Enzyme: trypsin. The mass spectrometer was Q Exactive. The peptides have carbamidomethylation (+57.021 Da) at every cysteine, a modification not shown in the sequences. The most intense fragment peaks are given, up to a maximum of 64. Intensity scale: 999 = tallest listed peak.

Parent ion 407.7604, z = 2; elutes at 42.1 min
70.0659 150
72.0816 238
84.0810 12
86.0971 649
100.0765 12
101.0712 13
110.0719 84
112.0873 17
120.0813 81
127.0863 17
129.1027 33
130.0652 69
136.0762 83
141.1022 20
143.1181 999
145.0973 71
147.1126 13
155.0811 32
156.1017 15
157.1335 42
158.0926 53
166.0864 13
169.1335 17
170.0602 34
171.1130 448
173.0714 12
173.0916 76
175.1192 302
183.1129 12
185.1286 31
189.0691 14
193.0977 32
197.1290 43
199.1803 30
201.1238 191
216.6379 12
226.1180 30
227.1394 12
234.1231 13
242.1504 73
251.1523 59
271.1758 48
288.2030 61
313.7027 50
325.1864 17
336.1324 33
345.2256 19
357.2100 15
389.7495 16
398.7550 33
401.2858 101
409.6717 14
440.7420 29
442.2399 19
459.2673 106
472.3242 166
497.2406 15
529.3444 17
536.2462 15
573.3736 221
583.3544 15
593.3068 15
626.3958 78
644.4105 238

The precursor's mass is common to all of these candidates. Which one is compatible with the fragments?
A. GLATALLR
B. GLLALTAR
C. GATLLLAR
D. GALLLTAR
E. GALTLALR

GLATALLR, labeled A. Matched b and y ions by option: 8 for A, 3 for B, 2 for C, 3 for D and 5 for E.

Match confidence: 99%
Peak assignments:
a2 143.1181
L/I immonium 86.0971
b2 171.1130
y1 175.1192
y6 644.4105
y5 573.3736
y4 472.3242
y3 401.2858
y6-H2O 626.3958
int(AT) 173.0916
b3 242.1504
int(AT-CO) 145.0973
y2 288.2030
y1-NH3 158.0926
y6-H2O++ 313.7027
y2-NH3 271.1758
int(LA-CO) 157.1335
parent-H2O++ 398.7550
int(AT-H2O) 155.0811
int(LA) 185.1286
R-NH3 immonium 112.0873
b4-H2O 325.1864